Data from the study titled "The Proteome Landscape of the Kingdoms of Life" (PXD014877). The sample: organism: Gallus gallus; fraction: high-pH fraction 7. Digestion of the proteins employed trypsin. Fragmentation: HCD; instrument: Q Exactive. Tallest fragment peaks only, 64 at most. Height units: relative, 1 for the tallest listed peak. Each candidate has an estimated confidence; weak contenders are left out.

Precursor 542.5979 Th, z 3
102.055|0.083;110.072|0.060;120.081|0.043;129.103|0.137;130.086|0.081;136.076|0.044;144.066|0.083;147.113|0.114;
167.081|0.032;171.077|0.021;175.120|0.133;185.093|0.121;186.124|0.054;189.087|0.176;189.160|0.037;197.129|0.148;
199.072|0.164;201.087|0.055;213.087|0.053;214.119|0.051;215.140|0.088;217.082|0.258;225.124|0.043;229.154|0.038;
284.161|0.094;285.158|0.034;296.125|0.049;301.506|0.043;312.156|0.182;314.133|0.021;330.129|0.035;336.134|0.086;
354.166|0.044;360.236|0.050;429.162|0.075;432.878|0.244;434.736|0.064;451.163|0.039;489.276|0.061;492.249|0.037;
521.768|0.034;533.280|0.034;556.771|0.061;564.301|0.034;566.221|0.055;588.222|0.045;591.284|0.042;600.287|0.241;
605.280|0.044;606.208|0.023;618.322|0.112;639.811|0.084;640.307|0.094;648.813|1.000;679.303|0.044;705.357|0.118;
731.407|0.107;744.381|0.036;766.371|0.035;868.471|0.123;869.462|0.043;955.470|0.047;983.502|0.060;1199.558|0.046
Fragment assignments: 175.120 is y1, 360.236 is y3, 489.276 is y4, 618.322 is y5, 731.407 is y6, 868.471 is y7, 434.736 is y7(2+), 492.249 is y8(2+), 556.771 is y9(2+), 1199.558 is y10, 600.287 is y10(2+), 648.813 is y11(2+), 432.878 is y11(3+), 705.357 is y12(2+), 217.082 is b2, 591.284 is y10-H2O(2+), 639.811 is y11-H2O(2+), 640.307 is y11-NH3(2+), 199.072 is b2-H2O, 312.156 is b3-H2O, 189.087 is a2, 167.081 is PS-H2O internal, 185.093 is PS internal, 186.124 is GK internal, 197.129 is TL-H2O internal, 215.140 is TL internal, 296.125 is PSE-H2O internal, 314.133 is PSE internal, 429.162 is PSED internal, 566.221 is PSEDH internal, 679.303 is PSEDHL internal, 102.055 is Imm-E, 110.072 is Imm-H
Top candidate: DTLPSEDHLEEGKR
Conf.: 0.99
Next best: none found
Modified residues: none
Calculated mass: 1624.7693 Da
Cleavages seen: 11 of 13
Protein: Zinc finger MYM-type containing 4 (ZMYM4, A0A8V0YM13)
Residues: 134-147
Organism: Gallus gallus